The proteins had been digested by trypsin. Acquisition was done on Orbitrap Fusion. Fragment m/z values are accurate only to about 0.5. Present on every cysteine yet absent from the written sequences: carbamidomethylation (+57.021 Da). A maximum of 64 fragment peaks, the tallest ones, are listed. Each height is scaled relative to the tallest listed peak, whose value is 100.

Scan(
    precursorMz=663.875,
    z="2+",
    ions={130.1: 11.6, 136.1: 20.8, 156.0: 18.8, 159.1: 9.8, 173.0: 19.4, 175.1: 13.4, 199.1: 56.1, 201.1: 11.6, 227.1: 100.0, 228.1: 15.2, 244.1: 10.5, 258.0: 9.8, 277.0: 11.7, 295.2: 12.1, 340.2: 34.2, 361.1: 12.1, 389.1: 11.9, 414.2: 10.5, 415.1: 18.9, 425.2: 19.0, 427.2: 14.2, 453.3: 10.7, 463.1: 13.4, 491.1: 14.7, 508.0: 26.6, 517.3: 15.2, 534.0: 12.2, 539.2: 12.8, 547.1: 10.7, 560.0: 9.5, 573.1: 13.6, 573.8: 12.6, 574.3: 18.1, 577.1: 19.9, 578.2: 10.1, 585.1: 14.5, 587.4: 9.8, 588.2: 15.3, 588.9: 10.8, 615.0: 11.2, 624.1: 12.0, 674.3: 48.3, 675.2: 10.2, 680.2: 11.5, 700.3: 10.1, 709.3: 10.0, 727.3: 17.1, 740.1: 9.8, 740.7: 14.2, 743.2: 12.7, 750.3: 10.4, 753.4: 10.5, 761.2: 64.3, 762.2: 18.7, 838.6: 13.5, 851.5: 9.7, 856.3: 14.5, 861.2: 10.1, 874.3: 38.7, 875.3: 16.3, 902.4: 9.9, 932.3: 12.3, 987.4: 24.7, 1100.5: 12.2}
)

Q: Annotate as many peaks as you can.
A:
136.1: Imm-Y
156.0: y1
199.1: a2
227.1: b2
340.2: b3
453.3: b4
463.1: y4
577.1: y5
578.2: y5 iso1
674.3: y6
675.2: y6 iso1
743.2: y7-18
761.2: y7
762.2: y7 iso1
856.3: y8-18
874.3: y8
875.3: y8 iso1
987.4: y9
1100.5: y10

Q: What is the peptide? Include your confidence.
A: LLILLSPNSGYH
Match probability: 0.99

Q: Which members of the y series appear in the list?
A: y1, y4, y5, y6, y7, y8, y9 and y10.

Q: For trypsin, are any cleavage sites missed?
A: No.